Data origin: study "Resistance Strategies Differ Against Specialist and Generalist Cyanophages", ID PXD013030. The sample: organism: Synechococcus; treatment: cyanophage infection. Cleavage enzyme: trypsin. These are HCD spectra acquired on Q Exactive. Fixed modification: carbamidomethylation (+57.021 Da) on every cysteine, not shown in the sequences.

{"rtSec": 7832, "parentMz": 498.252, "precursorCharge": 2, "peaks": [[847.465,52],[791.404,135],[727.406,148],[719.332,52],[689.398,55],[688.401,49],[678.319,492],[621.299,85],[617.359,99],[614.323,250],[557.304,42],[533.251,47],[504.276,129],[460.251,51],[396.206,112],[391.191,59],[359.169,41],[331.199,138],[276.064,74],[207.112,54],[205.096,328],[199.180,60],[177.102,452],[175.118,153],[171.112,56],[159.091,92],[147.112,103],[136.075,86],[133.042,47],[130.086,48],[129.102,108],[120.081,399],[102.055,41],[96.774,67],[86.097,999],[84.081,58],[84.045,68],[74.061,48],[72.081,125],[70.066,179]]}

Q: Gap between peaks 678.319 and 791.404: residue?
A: For a gap of 113.085, the match is leucine or isoleucine (L/I), with residue mass 113.084.

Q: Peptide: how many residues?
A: The peptide has 9 residues.

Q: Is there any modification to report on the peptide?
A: Yes. On the peptide: oxidation on M6.

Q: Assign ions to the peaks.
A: 175.118 y(1); 621.299 y(5); 678.319 y(6); 791.404 y(7); 396.206 y(7)^2; 205.096 b(2); 557.304 y(5)-64; 614.323 y(6)-64; 727.406 y(7)-64; 177.102 a(2); 171.112 int(LG); 84.045 immonium E-18; 86.097 immonium L/I; 102.055 immonium E; 120.081 immonium F

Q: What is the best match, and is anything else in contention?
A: GFLGGM(+15.99)LER, probability 99%